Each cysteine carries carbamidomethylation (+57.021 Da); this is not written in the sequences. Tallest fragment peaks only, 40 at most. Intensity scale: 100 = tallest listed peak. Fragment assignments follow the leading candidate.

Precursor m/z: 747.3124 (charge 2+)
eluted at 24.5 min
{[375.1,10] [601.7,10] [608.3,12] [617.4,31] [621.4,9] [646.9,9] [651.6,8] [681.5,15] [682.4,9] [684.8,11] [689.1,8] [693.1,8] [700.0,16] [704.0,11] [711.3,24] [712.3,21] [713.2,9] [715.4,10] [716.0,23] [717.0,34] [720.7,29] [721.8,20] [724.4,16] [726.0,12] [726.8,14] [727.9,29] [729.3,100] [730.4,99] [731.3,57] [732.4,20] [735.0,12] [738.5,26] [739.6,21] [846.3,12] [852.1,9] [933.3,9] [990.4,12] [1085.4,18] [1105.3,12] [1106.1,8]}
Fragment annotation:
375.1 y3
731.3 y6
846.3 y7
933.3 y8
990.4 y9
1105.3 y10
617.4 y11 2+
738.5 prec-H2O 2+
732.4 y6 M+1
Candidate peptides:
1) MEQDGSDENLEAR 0.99
Modifications: none | Chemical formula: C57H92N18O27S | Calculated monoisotopic mass: 1492.6100 Da | Mass error: +0.2 ppm | Cleavages seen: 7 of 12 | Stretches of unproven order: M1-E2, E8-L10, E11-R13

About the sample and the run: Digestion protease: trypsin. Tandem mass spectra were obtained by CID. Expect fragment mass errors of up to 0.5 m/z.